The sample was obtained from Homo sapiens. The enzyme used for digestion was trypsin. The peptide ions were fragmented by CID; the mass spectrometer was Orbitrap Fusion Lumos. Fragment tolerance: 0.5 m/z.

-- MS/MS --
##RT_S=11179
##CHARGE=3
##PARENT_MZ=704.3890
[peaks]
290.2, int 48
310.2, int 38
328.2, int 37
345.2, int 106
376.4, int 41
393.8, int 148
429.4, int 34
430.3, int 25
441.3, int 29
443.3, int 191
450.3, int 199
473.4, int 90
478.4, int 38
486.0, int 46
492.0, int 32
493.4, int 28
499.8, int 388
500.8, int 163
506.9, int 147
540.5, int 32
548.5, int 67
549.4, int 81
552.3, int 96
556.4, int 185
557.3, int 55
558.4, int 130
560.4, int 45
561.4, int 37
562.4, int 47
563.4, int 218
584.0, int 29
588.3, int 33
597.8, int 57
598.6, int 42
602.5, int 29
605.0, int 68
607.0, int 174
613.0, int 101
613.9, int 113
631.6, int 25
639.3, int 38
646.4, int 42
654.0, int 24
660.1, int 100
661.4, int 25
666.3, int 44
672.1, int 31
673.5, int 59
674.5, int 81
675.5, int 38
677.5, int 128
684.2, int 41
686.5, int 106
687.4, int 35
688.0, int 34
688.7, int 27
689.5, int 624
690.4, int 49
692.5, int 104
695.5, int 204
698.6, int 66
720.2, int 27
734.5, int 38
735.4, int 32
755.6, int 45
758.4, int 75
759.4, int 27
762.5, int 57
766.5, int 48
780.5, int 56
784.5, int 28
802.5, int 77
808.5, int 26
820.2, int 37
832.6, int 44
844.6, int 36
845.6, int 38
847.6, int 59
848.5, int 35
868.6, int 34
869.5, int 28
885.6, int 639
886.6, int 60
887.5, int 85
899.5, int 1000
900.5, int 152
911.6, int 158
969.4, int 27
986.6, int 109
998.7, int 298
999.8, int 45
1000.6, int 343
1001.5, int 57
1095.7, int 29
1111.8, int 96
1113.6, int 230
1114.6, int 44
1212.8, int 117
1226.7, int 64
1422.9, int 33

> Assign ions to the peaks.
m/z 290.2: y2
m/z 345.2: y5^2 or b4^2
m/z 393.8: b5^2
m/z 450.3: y7^2
m/z 499.8: b7^2
m/z 552.3: y4
m/z 556.4: b8^2
m/z 558.4: b3
m/z 607.0: b9^2
m/z 613.9: y10^2
m/z 660.1: b15^3
m/z 689.5: b4
m/z 690.4: b4 M+1
m/z 780.5: b12^2
m/z 784.5: y6-H2O
m/z 802.5: y6
m/z 868.6: b6-NH3
m/z 885.6: b6
m/z 886.6: b6 M+1
m/z 899.5: y7
m/z 900.5: y7 M+1
m/z 911.6: b14^2
m/z 998.7: b7
m/z 999.8: b7 M+1
m/z 1000.6: y8
m/z 1001.5: y8 M+1
m/z 1095.7: y9-H2O
m/z 1111.8: b8
m/z 1113.6: y9
m/z 1114.6: y9 M+1
m/z 1212.8: b9
m/z 1226.7: y10

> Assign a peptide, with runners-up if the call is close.
[TMT6plex]-ISQMPVILTPLHFDRD
Assignment confidence: 0.99

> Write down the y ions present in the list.
y2, y4, y6, y7, y8, y9 and y10.